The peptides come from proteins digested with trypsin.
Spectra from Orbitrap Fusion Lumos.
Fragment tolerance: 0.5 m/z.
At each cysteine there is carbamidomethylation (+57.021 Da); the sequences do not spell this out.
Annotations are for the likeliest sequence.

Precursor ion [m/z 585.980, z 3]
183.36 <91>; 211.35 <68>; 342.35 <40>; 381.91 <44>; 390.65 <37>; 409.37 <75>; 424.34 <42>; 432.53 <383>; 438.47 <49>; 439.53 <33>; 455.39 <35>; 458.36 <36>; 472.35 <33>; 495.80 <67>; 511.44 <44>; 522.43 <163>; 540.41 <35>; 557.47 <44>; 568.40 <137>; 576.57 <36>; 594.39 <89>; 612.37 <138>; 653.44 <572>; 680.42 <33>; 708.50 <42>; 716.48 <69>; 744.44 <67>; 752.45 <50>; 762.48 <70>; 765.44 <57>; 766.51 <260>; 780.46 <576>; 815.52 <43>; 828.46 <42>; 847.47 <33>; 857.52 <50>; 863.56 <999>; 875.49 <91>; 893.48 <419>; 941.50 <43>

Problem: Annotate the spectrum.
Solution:
y3 409.37
b4 424.34
y7^2 432.53
b10^2 495.80
b5 511.44
y4 522.43
b6-H2O 594.39
b6 612.37
y5 653.44
b8-H2O 762.48
y6 766.51
b8 780.46
y7 863.56
b9-H2O 875.49
b9 893.48

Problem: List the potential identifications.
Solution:
1. GQTHSTPAIPIMLAYR 0.99

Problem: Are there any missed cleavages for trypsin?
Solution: Missed cleavages: none.

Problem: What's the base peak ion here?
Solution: The identity of the m/z 863.56 peak is y7: the last 7 residues (PIMLAYR), charge 1+.

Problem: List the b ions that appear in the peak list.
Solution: b4, b5, b6, b8, b9 and b10.

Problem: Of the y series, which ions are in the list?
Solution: y3, y4, y5, y6 and y7.